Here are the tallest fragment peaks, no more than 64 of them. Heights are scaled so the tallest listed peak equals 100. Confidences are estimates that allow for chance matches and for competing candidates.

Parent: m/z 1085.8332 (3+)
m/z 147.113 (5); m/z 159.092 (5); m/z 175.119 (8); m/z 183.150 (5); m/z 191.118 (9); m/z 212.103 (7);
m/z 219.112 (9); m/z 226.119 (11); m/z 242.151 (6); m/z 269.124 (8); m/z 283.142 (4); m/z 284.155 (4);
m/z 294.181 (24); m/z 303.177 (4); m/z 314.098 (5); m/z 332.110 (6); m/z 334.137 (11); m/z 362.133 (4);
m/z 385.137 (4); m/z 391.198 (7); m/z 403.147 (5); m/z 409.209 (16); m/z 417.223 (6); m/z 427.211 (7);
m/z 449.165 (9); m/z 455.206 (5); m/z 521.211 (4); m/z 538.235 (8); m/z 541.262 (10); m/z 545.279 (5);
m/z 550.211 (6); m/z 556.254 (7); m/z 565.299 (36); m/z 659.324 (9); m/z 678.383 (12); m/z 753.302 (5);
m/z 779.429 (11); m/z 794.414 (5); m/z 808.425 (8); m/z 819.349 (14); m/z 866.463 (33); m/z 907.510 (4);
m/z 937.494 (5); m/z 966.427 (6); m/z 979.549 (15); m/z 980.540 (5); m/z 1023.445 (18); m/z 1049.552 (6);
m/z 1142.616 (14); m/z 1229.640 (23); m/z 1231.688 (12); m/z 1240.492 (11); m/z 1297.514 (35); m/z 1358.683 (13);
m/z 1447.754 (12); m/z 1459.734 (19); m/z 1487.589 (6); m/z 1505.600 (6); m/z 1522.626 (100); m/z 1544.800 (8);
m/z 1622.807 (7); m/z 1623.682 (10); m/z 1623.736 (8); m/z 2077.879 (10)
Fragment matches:
y1 +R 175.119
y2 +Q 303.177
y3 +N 417.223
y4 +Q 545.279
y5 +N 659.324
y6 +C[Carbamidomethyl] 819.349
y7 +F 966.427
y8 +G 1023.445
y10 +GC[Carbamidomethyl] 1240.492
y11 +G 1297.514
y13 +PQ 1522.626
y14 +T 1623.682
y18 2077.879
b2 +LQ 242.151
y13-NH3 1505.600
y13-NH3^2+ 753.302
internal PNG 269.124
internal PQG 283.142
internal LNY 391.198
internal PNGW 455.206
internal FC[Carbamidomethyl]NQ 550.211
internal PNGWT 556.254
immonium W 159.092
Call: LQLNYLGNYVPNGWTPQGGC[Carbamidomethyl]GFC[Carbamidomethyl]NQNQR
Assignment confidence: confident
Modified residues: carbamidomethylation on C20 and carbamidomethylation on C23 | Calculated monoisotopic mass: 3254.4774 Da | Precursor error: +0.1 ppm | Intensity explained: 41% | Backbone bonds with an ion: 14 of 27 | Species: Cricetulus griseus | Observed mass: 3254.478 Da | Order not fixed by the main ion series: L1-Q2, L3-V10, P11-W14, P16-Q17, G19-C20

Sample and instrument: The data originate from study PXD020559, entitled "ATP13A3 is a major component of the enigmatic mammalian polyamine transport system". The sample was prepared from Cricetulus griseus. Conditions of this sample: strain: CHO cells; material: cells; extract: membrane fraction. Digestion enzyme: trypsin. Instrument: Q Exactive HF. The peak lists were processed by MaxQuant, which moves fragments of known charge to their 1+ m/z.